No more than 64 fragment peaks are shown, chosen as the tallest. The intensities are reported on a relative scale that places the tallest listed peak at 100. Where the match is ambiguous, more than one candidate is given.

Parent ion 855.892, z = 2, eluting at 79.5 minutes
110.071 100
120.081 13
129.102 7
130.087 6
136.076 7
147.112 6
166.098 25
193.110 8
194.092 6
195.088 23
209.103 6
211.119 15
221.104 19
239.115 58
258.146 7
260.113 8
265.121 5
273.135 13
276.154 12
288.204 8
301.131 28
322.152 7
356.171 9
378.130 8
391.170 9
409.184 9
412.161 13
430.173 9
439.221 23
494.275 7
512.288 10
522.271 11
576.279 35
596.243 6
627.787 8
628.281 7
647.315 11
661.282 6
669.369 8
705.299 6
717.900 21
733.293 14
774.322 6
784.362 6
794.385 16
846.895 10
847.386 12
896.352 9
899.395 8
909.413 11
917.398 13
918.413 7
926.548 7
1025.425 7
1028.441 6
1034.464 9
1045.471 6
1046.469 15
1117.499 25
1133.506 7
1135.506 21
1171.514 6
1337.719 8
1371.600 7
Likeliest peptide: HTTSIFDDFAHYEK
Reliability: 99%
Mods: none
Calculated monoisotopic mass: 1709.7686 Da
Matched intensity: 69%
Backbone bonds with an ion: 9 of 13
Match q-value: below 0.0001
Precursor neutral mass: 1709.769 Da
Annotated peaks:
- immonium H, 110.07
- b2, 239.12
- y4, 576.28
- HY internal, 301.13
- b10-H2O, 1117.50
- y3, 439.22
- b10, 1135.51
- b2-H2O, 221.10
- y6, 794.39
- a2, 211.12
- b9-H2O, 1046.47
- HYE-H2O internal, 412.16
- b8, 917.40
- HY-CO internal, 273.14
- immonium F, 120.08
- parent-NH3 2+, 847.39
- y2, 276.15
- b5-H2O, 522.27
- y7, 909.41
- y5, 647.32
- parent-H2O 2+, 846.90
- HYE internal, 430.17
- b4-H2O, 409.18
- FAH internal, 356.17
- b8-H2O, 899.40
- FDD internal, 378.13
- b11-H2O 2+, 627.79
- y1-H2O, 129.10
- b3-H2O, 322.15
- y2-H2O, 258.15
- immonium Y, 136.08
- AH internal, 209.10
- y1-NH3, 130.09
- y1, 147.11
- y9, 1171.51
- b7-H2O, 784.36

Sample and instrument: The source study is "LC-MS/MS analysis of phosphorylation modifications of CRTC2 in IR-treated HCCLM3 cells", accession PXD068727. The sample originates from Homo sapiens. Protein digestion was performed with trypsin. Fragmentation: HCD; instrument: Orbitrap Eclipse.